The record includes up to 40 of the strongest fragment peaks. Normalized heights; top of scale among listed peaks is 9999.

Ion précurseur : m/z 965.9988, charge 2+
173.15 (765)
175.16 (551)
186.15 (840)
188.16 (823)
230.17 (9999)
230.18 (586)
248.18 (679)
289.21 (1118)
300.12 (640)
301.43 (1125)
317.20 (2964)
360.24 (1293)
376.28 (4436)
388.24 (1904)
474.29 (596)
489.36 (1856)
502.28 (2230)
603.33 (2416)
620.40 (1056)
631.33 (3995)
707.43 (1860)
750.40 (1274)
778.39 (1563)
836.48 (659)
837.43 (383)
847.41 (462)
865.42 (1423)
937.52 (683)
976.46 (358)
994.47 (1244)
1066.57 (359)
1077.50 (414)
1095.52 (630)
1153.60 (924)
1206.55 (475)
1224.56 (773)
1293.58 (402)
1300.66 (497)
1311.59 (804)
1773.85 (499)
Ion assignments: 230.17 = whole tag, 376.28 = y1, 631.33 = b4, 317.20 = b1, 603.33 = a4, 502.28 = b3, 388.24 = b2, 707.43 = y4, 489.36 = y2, 778.39 = b5, 865.42 = b6, 360.24 = a2, 750.40 = a5, 994.47 = b7, 289.21 = a1, 620.40 = y3, 1153.60 = y8, 1311.59 = b10, 1224.56 = b9, 937.52 = y6, 836.48 = y5, 1095.52 = b8, 474.29 = a3, 1300.66 = y9, 1206.55 = b9-H2O, 847.41 = b6-H2O, 1077.50 = b8-H2O, 1293.58 = b10-H2O, 837.43 = a6, 1066.57 = y7, 976.46 = b7-H2O
What it could be:
* [TMT6plex]-SANEFSETESMLK[TMT6plex] (confidence 99%)
Modifications: a TMT 6/10/11-plex tag on the N-terminus and a TMT 6/10/11-plex tag on K13
Formula: C77[13C]8H137N17[15N]2O29S
Theoretical neutral mass: 1929.9759 Da
Precursor mass error: +3.7 ppm
Intensity explained: 88%
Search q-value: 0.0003
Source protein: Leukotriene A-4 hydrolase (Lta4h, P24527)
Residues: 231-243
Taxon: Mus musculus

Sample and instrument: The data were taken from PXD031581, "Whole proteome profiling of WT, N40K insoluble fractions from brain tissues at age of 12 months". Source organism: Mus musculus. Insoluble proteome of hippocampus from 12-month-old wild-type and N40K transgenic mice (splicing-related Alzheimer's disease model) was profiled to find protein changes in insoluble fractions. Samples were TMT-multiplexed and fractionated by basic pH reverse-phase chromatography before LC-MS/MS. Conditions of this sample: run type: fraction series; material: hippocampus; time: 12 months of age; extract: RIPA-insoluble fraction (8 M urea, 2% SDS); tmt mix: wild type and N40K transgenic; fraction: 32. Protease used: trypsin. Peptides were fragmented with HCD and the spectra were recorded on Q Exactive HF.